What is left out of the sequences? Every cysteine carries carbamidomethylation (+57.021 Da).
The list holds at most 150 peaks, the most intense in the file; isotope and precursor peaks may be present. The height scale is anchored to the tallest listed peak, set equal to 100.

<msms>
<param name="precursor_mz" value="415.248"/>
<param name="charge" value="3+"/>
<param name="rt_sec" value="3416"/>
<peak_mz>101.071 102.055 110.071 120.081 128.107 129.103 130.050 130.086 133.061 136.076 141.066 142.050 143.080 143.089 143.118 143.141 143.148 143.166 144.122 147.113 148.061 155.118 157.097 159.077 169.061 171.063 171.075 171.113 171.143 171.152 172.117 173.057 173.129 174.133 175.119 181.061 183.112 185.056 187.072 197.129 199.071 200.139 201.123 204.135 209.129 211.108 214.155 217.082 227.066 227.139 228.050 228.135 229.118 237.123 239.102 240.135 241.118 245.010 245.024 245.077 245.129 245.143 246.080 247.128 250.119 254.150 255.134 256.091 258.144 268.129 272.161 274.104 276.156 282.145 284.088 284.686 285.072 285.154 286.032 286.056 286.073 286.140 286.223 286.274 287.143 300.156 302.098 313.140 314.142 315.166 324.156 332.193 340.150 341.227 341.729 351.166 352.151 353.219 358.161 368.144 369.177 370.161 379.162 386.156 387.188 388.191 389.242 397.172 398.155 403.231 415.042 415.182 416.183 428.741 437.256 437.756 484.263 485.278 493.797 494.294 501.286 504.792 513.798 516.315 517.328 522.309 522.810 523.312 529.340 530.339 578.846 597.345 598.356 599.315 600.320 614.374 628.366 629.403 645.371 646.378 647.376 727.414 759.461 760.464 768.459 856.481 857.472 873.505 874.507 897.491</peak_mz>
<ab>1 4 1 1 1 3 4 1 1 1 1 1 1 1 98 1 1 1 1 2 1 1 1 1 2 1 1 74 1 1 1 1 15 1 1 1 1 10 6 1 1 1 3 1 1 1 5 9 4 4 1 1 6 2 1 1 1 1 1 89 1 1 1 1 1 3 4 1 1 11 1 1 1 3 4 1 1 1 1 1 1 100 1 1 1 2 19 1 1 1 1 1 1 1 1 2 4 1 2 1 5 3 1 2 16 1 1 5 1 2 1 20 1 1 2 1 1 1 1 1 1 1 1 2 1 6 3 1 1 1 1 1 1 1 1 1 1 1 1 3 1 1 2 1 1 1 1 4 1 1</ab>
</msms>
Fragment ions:
mz,ion
102.055,E immonium
129.103,y1-H2O
130.086,y1-NH3
147.113,y1
173.129,a2
174.133,a2 iso1
183.112,b2-H2O
201.123,b2
240.135,b3-H2O
258.144,b3
276.156,y2
353.219,b4-H2O
389.242,y3
428.741,y7-NH3++
437.256,y7++
437.756,y7++ iso1
493.797,y8++
513.798,y9-NH3++
522.309,y9++
522.810,y9++ iso1
523.312,y9++ iso2
578.846,y10++
628.366,y5-H2O
646.378,y5
647.376,y5 iso1
759.461,y6
760.464,y6 iso1
856.481,y7-NH3
873.505,y7
874.507,y7 iso1
Sequence: SLGLNIEKIEK (prob. 0.90)
Formula: C55H98N14O18
Calculated mass: 1242.7184 Da
Matched intensity: 9%
Cleavages seen: 9 of 10
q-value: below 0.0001

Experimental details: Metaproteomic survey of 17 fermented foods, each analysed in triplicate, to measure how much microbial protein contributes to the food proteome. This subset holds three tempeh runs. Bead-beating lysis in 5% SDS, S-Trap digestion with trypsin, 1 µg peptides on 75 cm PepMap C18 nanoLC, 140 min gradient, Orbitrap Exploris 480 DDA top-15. Recorded for this sample: material: tempeh; extract: SDS lysate, S-Trap tryptic peptides. Proteins were subjected to digestion with trypsin. The peptide ions were fragmented by HCD; the mass spectrometer was Orbitrap Exploris 480.